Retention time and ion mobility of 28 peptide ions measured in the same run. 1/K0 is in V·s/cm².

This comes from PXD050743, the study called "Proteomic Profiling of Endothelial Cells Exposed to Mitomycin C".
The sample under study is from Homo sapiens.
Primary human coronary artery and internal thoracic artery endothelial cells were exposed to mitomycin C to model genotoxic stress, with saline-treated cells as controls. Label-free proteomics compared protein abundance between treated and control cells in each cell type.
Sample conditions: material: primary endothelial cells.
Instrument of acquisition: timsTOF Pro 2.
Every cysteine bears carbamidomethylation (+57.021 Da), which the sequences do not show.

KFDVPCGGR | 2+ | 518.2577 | 12.2 min | 0.828
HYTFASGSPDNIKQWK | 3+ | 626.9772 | 22.0 min | 0.905
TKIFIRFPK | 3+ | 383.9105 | 26.0 min | 0.723
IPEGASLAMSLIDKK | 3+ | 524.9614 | 45.5 min | 0.815
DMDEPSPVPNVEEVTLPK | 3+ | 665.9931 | 59.2 min | 0.824
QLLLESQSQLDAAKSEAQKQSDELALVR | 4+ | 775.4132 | 43.4 min | 0.980
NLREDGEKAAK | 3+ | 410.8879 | 5.9 min | 0.734
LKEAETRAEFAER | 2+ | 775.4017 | 10.2 min | 1.028
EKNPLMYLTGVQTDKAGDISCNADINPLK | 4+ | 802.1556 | 49.7 min | 1.012
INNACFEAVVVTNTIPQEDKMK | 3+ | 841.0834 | 41.0 min | 1.061
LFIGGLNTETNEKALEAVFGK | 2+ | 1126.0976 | 56.3 min | 1.330
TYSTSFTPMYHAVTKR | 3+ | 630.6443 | 24.4 min | 0.825
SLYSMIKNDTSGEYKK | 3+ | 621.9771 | 25.1 min | 0.881
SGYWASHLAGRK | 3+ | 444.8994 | 13.1 min | 0.710
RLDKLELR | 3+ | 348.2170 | 14.0 min | 0.708
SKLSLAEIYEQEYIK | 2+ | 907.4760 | 41.3 min | 1.114
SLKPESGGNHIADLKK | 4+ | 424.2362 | 10.2 min | 0.707
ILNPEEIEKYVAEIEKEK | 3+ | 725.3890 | 55.7 min | 0.937
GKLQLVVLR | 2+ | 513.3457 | 29.4 min | 0.844
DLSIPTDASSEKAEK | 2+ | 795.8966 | 18.3 min | 1.043
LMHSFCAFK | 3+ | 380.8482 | 22.4 min | 0.713
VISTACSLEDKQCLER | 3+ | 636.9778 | 18.4 min | 0.835
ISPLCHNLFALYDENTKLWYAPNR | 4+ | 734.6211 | 55.2 min | 0.924
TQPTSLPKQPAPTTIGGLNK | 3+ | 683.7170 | 24.9 min | 0.863
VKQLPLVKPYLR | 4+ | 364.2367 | 26.6 min | 0.717
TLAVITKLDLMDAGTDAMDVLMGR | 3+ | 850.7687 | 62.2 min | 1.051
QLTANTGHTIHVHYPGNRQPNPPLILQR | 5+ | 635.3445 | 27.4 min | 0.959
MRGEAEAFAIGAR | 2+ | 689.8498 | 20.9 min | 0.961